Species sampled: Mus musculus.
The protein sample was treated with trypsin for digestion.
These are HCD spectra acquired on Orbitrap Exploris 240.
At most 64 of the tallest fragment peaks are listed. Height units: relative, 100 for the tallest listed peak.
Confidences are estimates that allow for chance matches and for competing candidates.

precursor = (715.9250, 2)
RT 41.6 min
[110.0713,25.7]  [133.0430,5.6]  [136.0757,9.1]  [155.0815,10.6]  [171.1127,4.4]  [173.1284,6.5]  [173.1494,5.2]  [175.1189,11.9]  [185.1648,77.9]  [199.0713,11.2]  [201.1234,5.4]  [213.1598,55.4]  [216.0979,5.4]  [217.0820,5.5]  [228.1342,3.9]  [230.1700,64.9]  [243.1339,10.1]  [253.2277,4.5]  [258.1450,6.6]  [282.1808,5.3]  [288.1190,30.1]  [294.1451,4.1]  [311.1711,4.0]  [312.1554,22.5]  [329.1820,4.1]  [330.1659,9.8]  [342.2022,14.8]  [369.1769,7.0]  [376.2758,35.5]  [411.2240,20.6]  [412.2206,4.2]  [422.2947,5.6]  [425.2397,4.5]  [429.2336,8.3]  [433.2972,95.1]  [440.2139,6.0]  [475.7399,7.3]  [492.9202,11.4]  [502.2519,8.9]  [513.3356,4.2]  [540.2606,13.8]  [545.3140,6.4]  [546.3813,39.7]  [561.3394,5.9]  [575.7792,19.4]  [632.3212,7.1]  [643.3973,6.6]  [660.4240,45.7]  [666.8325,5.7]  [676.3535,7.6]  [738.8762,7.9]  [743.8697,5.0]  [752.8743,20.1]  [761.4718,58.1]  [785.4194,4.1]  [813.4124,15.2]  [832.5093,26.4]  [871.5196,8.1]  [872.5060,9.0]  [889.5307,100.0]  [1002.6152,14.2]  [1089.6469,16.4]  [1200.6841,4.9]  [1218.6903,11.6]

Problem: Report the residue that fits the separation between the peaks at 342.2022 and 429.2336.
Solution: A residue mass of 87.0320, that of serine (S), matches the observed gap of 87.0314.

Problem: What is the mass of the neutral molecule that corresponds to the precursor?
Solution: Evaluating 2 × (m/z − 1.00728) gives 1429.835 Da.

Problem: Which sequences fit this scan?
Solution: VIESLGATNLGK[+229.1629] [very strong]

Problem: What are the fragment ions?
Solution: 376.2758 y1+, 433.2972 y2+, 546.3813 y3+, 660.4240 y4+, 761.4718 y5+, 832.5093 y6+, 889.5307 y7+, 1002.6152 y8+, 1089.6469 y9+, 1218.6903 y10+, 213.1598 b2+, 342.2022 b3+, 429.2336 b4+, 643.3973 y4-NH3+, 871.5196 y7-H2O+, 872.5060 y7-NH3+, 1200.6841 y10-H2O+, 411.2240 b4-H2O+, 185.1648 a2+, 171.1127 int LG, 173.1284 int SL-CO, 199.0713 int ES-H2O, 201.1234 int SL, 216.0979 int TN, 217.0820 int ES, 228.1342 int NL, 243.1339 int IE, 258.1450 int SLG, 311.1711 int TNL-H2O, 312.1554 int IES-H2O, 329.1820 int TNL, 330.1659 int IES, 230.1700 cleaved tag

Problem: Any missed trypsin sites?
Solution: Missed cleavages: none.

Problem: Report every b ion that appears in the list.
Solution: b2, b3 and b4.

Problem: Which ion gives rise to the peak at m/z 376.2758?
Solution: m/z 376.2758 = y1+; the last residue (K), charge 1+.

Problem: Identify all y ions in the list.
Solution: y1, y2, y3, y4, y5, y6, y7, y8, y9 and y10.